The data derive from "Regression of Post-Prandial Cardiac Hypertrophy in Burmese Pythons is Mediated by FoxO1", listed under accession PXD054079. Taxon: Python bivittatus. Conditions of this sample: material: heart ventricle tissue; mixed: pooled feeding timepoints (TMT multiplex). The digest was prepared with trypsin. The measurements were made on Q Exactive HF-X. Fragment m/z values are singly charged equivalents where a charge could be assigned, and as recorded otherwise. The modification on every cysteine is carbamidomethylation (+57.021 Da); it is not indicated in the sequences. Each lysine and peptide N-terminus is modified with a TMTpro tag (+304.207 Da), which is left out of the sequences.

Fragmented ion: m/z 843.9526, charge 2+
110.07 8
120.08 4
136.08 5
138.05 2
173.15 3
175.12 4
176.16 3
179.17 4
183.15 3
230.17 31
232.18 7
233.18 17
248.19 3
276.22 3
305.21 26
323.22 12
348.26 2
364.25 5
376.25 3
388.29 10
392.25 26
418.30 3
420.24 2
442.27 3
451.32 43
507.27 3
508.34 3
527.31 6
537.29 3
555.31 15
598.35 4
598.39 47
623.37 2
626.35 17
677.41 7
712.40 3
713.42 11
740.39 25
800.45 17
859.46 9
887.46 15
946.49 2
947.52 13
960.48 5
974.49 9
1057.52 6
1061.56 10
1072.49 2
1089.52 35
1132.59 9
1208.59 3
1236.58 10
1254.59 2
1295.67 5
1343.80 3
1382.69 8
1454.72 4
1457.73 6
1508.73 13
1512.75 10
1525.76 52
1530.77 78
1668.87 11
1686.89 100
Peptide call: SYANFSDFK (very high)
Mods: only the fixed ones | Chemical formula: C66[13C]14H117N13[15N]4O22 | Theoretical neutral mass: 1685.8910 Da | Mass error: -0.2 ppm | Explained intensity: 59% | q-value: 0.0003 | Source protein: Ubiquitin carboxyl-terminal hydrolase MINDY (MINDY3, A0A9F2NQV6) | Residues: 157-165 | Taxon: Python bivittatus | Residues the ladder does not order: none
Peak identities:
110.07 8 n/a
120.08 4 Imm-F
136.08 5 Imm-Y
138.05 2 n/a
173.15 3 n/a
175.12 4 n/a
176.16 3 n/a
179.17 4 n/a
183.15 3 n/a
230.17 31 n/a
232.18 7 n/a
233.18 17 n/a
248.19 3 n/a
276.22 3 n/a
305.21 26 whole tag
323.22 12 n/a
348.26 2 n/a
364.25 5 a1
376.25 3 n/a
388.29 10 n/a
392.25 26 b1
418.30 3 n/a
420.24 2 n/a
442.27 3 n/a
451.32 43 y1
507.27 3 n/a
508.34 3 n/a
527.31 6 a2
537.29 3 b2-H2O
555.31 15 b2
598.35 4 a3
598.39 47 y2
623.37 2 n/a
626.35 17 b3
677.41 7 n/a
712.40 3 a4
713.42 11 y3
740.39 25 b4
800.45 17 y4
859.46 9 a5
887.46 15 b5
946.49 2 a6
947.52 13 y5
960.48 5 n/a
974.49 9 b6
1057.52 6 n/a
1061.56 10 y6
1072.49 2 b7-NH3
1089.52 35 b7
1132.59 9 y7
1208.59 3 a8
1236.58 10 b8
1254.59 2 n/a
1295.67 5 y8
1343.80 3 n/a
1382.69 8 n/a
1454.72 4 n/a
1457.73 6 n/a
1508.73 13 n/a
1512.75 10 n/a
1525.76 52 n/a
1530.77 78 n/a
1668.87 11 n/a
1686.89 100 parent